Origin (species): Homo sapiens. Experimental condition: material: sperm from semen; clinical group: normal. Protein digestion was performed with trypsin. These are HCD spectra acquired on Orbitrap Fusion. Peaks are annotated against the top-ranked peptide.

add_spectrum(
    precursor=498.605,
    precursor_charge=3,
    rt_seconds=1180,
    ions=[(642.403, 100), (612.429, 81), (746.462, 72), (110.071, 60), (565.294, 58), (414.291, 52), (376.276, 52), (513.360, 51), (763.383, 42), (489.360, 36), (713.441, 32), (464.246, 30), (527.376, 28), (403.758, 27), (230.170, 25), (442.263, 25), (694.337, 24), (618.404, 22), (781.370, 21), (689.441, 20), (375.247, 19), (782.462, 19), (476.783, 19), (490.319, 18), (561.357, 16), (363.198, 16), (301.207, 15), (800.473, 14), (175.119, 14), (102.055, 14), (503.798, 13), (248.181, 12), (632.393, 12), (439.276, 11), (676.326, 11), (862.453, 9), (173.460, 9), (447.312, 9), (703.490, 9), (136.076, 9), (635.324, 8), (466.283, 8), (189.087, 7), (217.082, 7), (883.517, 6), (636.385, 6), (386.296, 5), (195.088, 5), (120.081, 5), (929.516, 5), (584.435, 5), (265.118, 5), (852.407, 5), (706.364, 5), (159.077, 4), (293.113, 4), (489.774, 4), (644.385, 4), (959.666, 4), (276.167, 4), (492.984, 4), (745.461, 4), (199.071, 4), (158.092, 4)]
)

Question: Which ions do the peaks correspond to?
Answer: 175.119 [y1 +R], 276.167 [y2 +T], 363.198 [y3 +S], 464.246 [y4 +T], 565.294 [y5 +T], 694.337 [y6 +E], 781.370 [y7 +S], 852.407 [y8 +A], 301.207 [b1 +[+229.1629]-A], 414.291 [b2 +L], 527.376 [b3 +L], 642.403 [b4 +D], 713.441 [b5 +A], 800.473 [b6 +S], 929.516 [b7 +E], 158.092 [y1-NH3], 676.326 [y6-H2O], 782.462 [b6-H2O], 386.296 [a2], 102.055 [immonium E], 230.170 [whole tag]

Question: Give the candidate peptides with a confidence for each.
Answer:
* [+229.1629]-ALLDASETTSTR (very strong)
Probably mixed in: [+229.1629]-EFEAGVAANK[+229.1629]/3 at m/z 498.62, with 376.276 [y1], 490.319 [y2], 561.357 [y3], 632.393 [y4], 635.324 [b3], 706.364 [b4], 763.383 [b5], 862.453 [b6]